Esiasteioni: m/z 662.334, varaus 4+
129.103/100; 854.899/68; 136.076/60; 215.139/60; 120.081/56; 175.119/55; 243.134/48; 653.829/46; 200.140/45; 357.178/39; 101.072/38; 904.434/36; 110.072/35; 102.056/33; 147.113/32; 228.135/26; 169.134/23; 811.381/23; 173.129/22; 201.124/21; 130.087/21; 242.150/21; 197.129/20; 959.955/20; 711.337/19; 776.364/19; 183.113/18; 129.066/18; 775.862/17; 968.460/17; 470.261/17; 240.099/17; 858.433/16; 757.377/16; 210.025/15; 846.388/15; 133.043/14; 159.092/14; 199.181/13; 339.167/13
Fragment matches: [(175.12, "y1 +R"), (653.83, "y10++"), (711.34, "y11++ +D"), (775.86, "y12++ +E"), (811.38, "y13++ +A"), (854.90, "y14++ +S"), (904.43, "y15++ +V"), (968.46, "y16++ +Q"), (243.13, "b2 +LE"), (357.18, "b3 +N"), (470.26, "b4 +L"), (846.39, "y14-NH3++"), (959.96, "y16-NH3++"), (339.17, "b3-H2O"), (215.14, "a2"), (200.14, "internal-NL-CO"), (228.14, "internal-NL"), (242.15, "internal-LQ"), (101.07, "immonium Q"), (102.06, "immonium E"), (120.08, "immonium F"), (776.36, "y12++ iso1")]
Assignment: LENLLQQVSAEDFEKQNEEARR, probability 99%
Organism: Homo sapiens; Neutral mass: 2645.307 Da

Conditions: Sample species: Homo sapiens. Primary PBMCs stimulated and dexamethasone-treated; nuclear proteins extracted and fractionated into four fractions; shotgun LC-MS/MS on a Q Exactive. For digestion, trypsin was used. The spectra were recorded with HCD fragmentation.